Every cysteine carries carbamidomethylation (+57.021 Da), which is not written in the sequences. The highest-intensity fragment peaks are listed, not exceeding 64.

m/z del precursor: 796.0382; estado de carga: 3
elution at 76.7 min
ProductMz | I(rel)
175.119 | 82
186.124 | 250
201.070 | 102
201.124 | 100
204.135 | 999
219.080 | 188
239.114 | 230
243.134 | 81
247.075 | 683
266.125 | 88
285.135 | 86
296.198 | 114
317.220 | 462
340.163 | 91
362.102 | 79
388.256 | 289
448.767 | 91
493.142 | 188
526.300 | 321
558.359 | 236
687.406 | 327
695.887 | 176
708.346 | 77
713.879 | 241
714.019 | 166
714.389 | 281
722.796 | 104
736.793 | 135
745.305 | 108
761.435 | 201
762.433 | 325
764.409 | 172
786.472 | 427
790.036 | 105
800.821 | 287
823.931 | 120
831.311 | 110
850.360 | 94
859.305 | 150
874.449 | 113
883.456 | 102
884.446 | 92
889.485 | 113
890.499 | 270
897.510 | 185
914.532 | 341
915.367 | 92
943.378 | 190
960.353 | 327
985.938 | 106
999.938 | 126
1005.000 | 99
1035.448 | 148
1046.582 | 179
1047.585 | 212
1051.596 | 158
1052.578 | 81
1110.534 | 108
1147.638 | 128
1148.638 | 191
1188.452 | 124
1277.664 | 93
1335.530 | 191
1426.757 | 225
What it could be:
- MDMDQTHTPMFHQVEGLALGK (confident, 99%)
Modified residues: none | Monoisotopic mass: 2385.0916 Da | Intensity explained: 72% | Bond coverage: 16 of 20 | Precursor neutral mass: 2385.093 Da | Order not shown by the fragments: M1-D2, T6-H7, P9-M10, G20-K21
Identified fragments: 186.124 y2-H2O, 204.135 y2, 219.080 a2, 239.114 TH internal, 247.075 b2, 266.125 HQ internal, 285.135 FH internal, 317.220 y3, 340.163 THT internal, 362.102 DMD internal, 388.256 y4, 448.767 y9-H2O++, 493.142 b4, 526.300 y10++, 558.359 y6, 687.406 y7, 713.879 y13++, 714.019 y19+++, 736.793 b12++, 764.409 y14++, 786.472 y8, 790.036 prec-H2O+++, 800.821 b13++, 823.931 y15-H2O++, 831.311 a7, 850.360 b14++, 859.305 b7, 874.449 y16-H2O++, 883.456 y16++, 897.510 y9-NH3, 914.532 y9, 943.378 b16++, 960.353 b8, 999.938 b17++, 1005.000 y18++, 1035.448 b18++, 1051.596 y10, 1188.452 b10, 1335.530 b11, 1426.757 y13

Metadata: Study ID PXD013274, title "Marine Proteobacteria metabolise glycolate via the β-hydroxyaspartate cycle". Source organism: Paracoccus denitrificans PD1222. Recorded for this sample: strain: PD1222; material: cells; time: mid-exponential phase; extract: SDS lysate, tryptic peptides (SP3). Enzyme used for proteolysis: trypsin. The instrument used was Q Exactive.